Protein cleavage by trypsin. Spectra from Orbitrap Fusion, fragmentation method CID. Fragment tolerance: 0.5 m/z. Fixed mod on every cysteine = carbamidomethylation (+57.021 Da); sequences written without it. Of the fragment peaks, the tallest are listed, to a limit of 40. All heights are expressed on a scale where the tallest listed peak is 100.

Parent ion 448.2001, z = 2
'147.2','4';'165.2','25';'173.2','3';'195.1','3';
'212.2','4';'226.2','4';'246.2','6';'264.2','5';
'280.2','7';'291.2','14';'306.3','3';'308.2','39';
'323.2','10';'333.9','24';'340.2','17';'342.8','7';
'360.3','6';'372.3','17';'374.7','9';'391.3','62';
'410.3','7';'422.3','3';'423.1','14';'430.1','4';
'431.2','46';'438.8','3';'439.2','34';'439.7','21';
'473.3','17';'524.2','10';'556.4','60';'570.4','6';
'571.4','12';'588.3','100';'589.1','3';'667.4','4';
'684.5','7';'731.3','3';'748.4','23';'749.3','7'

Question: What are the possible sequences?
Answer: FCDTPQK (confidence 0.99)

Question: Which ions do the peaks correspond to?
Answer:
ion	m/z
y1	147.2
a2	280.2
b2	308.2
y3	372.3
y6^2+	374.7
b3	423.1
precursor-H2O^2+	439.2
y4	473.3
b4	524.2
y5-H2O	570.4
y5-NH3	571.4
y5	588.3
y6	748.4
b6	749.3

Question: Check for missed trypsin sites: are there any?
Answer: No missed cleavages.

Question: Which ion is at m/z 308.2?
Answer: Peak at m/z 308.2, assigned b2: the first 2 residues (FC), charge 1+.